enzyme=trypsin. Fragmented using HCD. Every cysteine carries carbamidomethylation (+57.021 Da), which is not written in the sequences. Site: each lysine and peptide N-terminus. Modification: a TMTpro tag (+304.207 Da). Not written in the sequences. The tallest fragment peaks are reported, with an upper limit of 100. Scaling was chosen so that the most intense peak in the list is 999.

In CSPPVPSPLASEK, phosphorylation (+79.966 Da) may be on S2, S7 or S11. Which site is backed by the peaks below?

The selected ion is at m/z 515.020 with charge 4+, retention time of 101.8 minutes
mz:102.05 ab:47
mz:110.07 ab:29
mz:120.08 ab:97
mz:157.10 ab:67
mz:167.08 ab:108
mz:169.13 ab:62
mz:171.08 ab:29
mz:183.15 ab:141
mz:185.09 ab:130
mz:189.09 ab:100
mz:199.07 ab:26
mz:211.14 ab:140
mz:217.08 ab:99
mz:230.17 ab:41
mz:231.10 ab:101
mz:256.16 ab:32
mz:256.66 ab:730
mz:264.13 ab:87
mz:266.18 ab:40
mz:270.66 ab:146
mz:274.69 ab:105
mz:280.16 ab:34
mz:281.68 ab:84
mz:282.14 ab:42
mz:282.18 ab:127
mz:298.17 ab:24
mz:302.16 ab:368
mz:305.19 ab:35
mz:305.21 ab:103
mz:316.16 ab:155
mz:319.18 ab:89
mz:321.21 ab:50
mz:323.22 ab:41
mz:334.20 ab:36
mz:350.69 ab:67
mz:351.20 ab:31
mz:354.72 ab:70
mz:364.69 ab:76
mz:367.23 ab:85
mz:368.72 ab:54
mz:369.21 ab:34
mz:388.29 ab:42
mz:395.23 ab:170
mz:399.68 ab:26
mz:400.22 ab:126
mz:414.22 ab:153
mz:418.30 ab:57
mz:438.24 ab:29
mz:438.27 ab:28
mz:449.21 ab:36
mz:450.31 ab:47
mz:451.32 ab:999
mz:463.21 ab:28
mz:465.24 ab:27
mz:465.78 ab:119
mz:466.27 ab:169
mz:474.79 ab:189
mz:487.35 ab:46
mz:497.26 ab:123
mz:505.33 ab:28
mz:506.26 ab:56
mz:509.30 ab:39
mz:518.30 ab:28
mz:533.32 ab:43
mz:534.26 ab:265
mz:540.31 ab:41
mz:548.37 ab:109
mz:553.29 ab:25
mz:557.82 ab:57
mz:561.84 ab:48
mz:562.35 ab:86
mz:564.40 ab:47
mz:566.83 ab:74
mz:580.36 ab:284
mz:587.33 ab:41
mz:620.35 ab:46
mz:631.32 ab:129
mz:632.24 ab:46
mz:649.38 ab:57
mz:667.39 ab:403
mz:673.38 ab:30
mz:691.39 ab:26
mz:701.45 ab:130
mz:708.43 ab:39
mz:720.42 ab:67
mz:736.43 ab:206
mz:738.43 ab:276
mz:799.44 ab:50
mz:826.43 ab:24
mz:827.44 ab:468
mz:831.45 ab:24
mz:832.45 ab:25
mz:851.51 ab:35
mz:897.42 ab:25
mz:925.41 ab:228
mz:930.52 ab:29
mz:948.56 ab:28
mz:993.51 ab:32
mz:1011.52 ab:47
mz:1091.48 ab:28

Position of the modification: S2. Written out: CS[Phospho]PPVPSPLASEK. A modification at S2 accounts for y8(2+) at 566.83, b2 at 632.24 and b5 at 925.41, whereas one at S7 does not. The modification must be on S2, not on S11, to fit y3 at 667.39, y4 at 738.43 and b5 at 925.41.

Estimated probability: 99%
Explained peaks:
y1	451.32
b5-H3PO4	827.44
y3	667.39
y2	580.36
y4	738.43
b2-H3PO4	534.26
b5	925.41
y6(2+)	474.79
int(PSPL)	395.23
y6-NH3(2+)	466.27
int(PL-CO)	183.15
int(PL)	211.14
int(PS)	185.09
b3-H3PO4	631.32
int(PLA)	282.18
y6-H2O(2+)	465.78
int(PS-H2O)	167.08
cleaved tag	305.21
int(SE-CO)	189.09
int(SE)	217.08
int(PSP-H2O)	264.13
y2-H2O	562.35
y2-H2O(2+)	281.68
y8(2+)	566.83
y4-H2O	720.42
int(PS-CO)	157.10
y3-H2O	649.38
y8-H2O(2+)	557.82
b7-H3PO4	1011.52
Imm-E	102.05
b2	632.24
int(PSP)	282.14
y7-H2O(2+)	509.30
y3(2+)	334.20
y5	851.51
int(SPL-H2O)	280.16
int(SPLA)	369.21
y7(2+)	518.30
y6	948.56
b7-H2O	1091.48
b1	465.24
int(SE-H2O)	199.07
int(PSPLAS)	553.29
a5	897.42
int(SPL)	298.17